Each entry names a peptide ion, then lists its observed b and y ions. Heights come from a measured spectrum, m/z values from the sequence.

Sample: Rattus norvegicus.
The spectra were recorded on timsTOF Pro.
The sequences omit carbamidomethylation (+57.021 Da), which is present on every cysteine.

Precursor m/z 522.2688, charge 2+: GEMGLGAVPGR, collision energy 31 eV
232.140 <9.5> [y2+];
329.193 <28.0> [y3+];
375.133 <25.6> [b4+];
428.262 <18.8> [y4+];
488.217 <12.8> [b5+];
499.299 <14.6> [y5+];
545.239 <11.8> [b6+];
556.320 <100.0> [y6+];
616.276 <8.7> [b7+];
669.404 <19.4> [y7+];
715.344 <4.5> [b8+];
726.426 <37.3> [y8+];
857.466 <10.1> [y9+]

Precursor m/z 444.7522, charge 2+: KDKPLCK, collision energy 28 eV
307.143 <49.6> [y2+];
420.228 <38.3> [y3+];
469.277 <95.7> [b4+];
517.280 <100.0> [y4+];
582.361 <26.1> [b5+];
645.375 <35.6> [y5+];
742.392 <99.1> [b6+];
760.402 <36.5> [y6+]

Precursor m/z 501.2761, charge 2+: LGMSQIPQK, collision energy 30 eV
372.224 <100.0> [y3+];
389.185 <38.9> [b4+];
485.308 <27.4> [y4+];
517.244 <41.1> [b5+];
613.367 <5.3> [y5+];
630.328 <20.0> [b6+];
700.399 <63.1> [y6+];
727.381 <25.3> [b7+];
831.439 <15.8> [y7+];
855.439 <50.0> [b8+];
888.461 <30.0> [y8+]

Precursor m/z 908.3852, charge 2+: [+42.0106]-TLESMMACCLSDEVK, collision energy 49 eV
246.181 <45.7> [y2+];
257.150 <74.1> [b2+];
375.224 <74.7> [y3+];
386.192 <67.9> [b3+];
473.224 <100.0> [b4+];
490.251 <52.5> [y4+];
577.283 <98.8> [y5+];
604.265 <37.0> [b5+];
690.367 <37.6> [y6+];
735.305 <27.1> [b6+];
806.342 <11.1> [b7+];
850.398 <38.9> [y7+];
966.373 <6.2> [b8+];
1010.428 <92.0> [y8+];
1081.465 <48.8> [y9+];
1212.506 <37.6> [y10+];
1239.488 <42.0> [b10+];
1343.546 <41.4> [y11+];
1430.578 <24.7> [y12+];
1559.621 <13.0> [y13+]

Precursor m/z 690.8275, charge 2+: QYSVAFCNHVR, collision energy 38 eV
292.129 <64.0> [b2+];
411.246 <67.3> [y3+];
478.230 <44.2> [b4+];
525.289 <40.1> [y4+];
685.320 <100.0> [y5+];
832.388 <98.6> [y6+];
903.425 <82.3> [y7+];
1002.494 <36.1> [y8+];
1089.526 <44.9> [y9+];
1206.536 <25.9> [b10+]

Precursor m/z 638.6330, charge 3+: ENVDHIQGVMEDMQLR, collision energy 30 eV
416.262 <48.4> [y3+];
447.209 <57.0> [b8++];
458.188 <58.1> [b4+];
461.710 <100.0> [y7++];
539.755 <43.0> [y9++];
547.302 <45.2> [y4+];
595.247 <41.9> [b5+];
626.785 <52.7> [b11++];
662.329 <86.0> [y5+];
708.331 <41.9> [b6+];
786.369 <68.8> [y13++];
791.372 <97.9> [y6+];
836.390 <46.2> [b7+];
892.925 <23.7> [y15++];
893.411 <22.6> [b8+];
922.412 <86.0> [y7+];
992.480 <76.4> [b9+];
1078.502 <25.8> [y9+]